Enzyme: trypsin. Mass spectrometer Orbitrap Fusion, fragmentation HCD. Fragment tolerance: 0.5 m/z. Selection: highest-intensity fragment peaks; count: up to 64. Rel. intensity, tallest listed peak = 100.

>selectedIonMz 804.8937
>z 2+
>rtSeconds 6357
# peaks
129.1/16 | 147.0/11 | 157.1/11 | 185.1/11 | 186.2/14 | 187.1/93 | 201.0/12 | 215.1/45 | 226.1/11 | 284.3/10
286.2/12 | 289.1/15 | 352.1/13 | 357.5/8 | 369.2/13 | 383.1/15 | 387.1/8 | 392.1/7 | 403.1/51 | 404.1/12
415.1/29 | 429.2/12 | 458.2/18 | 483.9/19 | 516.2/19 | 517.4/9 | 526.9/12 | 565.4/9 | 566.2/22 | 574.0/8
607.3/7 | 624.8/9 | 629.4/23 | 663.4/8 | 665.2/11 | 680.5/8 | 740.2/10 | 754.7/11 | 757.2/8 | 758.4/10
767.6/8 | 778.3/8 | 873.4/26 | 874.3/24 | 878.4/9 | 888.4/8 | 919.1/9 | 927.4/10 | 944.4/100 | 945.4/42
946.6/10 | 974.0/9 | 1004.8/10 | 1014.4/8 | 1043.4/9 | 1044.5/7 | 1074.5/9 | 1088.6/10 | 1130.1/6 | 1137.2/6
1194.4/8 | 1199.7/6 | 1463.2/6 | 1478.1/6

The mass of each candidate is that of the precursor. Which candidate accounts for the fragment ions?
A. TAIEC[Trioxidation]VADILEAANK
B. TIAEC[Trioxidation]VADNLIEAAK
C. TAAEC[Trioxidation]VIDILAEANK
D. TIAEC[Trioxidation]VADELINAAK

D (TIAEC[Trioxidation]VADELINAAK).

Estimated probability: 0.90
Assigned peaks:
mz,ion
147.0,y1
289.1,y3
403.1,y4
516.2,y5
629.4,y6
758.4,y7
873.4,y8
944.4,y9
1043.4,y10
1194.4,y11
215.1,b2
286.2,b3
415.1,b4
566.2,b5
665.2,b6
129.1,y1-H2O
201.0,y2-NH3
927.4,y9-NH3
187.1,a2
387.1,a4
404.1,y4 isotope
945.4,y9 isotope
1044.5,y10 isotope